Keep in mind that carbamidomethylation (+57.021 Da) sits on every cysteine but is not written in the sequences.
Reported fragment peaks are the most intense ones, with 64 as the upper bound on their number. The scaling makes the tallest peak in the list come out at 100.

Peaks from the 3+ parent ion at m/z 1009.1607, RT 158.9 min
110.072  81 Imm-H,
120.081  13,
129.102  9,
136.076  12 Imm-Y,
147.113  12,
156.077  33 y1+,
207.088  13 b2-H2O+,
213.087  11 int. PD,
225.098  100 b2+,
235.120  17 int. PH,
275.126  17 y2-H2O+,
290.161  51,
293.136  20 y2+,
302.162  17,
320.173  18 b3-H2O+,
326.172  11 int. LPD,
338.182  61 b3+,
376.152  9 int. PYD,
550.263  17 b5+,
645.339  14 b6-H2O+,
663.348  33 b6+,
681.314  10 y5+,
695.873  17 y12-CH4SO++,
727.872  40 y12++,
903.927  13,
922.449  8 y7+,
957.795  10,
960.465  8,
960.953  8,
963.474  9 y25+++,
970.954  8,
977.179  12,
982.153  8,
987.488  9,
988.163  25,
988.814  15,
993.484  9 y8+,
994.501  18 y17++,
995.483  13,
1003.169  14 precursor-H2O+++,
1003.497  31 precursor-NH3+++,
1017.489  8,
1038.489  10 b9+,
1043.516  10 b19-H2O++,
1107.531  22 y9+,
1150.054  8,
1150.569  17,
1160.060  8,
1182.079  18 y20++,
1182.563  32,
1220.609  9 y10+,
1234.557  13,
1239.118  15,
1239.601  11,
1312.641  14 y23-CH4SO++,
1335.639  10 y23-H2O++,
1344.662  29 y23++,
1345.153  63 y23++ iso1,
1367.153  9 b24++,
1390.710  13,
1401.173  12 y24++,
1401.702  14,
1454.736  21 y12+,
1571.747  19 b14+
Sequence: HSLPDLPYDYGALEPHINAQIM[Oxidation]QLHH (confidence 99%)
Chemical formula: C136H201N37O40S
Cleavages seen: 14 of 25
Protein match: Superoxide dismutase [Mn], mitochondrial (SOD2, P04179)
Species: Homo sapiens
Measured neutral mass: 3024.460 Da

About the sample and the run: Organism(s): Homo sapiens. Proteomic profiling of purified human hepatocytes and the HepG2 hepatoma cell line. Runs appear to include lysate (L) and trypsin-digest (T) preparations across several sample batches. Recorded for this sample: method: Q Exactive, LC-MS/MS. The technique used to fragment the peptides was HCD.